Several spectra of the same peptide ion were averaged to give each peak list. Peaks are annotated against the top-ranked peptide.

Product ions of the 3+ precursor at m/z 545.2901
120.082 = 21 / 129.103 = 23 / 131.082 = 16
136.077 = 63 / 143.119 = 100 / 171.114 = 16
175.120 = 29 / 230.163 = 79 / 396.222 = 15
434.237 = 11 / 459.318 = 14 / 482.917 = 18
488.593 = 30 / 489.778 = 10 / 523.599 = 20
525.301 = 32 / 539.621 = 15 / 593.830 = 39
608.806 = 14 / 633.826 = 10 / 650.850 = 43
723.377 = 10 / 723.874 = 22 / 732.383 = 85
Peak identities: imm. Y (136.077), a_2 (143.119), b_2 (171.114), y_1 (175.120), y_3++ (230.163), y_10+++ (434.237), y_3 (459.318), y_11+++ (488.593), y_7++ (489.778), y_8++ (525.301), p-NH3+++ (539.621), y_9++ (593.830), y_10++ (650.850), y_11-H2O++ (723.377), y_11-NH3++ (723.874), y_11++ (732.383)
Peptide call: GIYNHAQYLDKRR (99%)
Mods: none | Monoisotopic mass: 1632.8485 Da | Bond coverage: 7 of 12 | From protein: Prophage integrase IntS (intS, P37326) | Position in protein: 358-370 | Taxon: Escherichia coli

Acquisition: The analysed material came from Escherichia coli. Ions fragmented via HCD.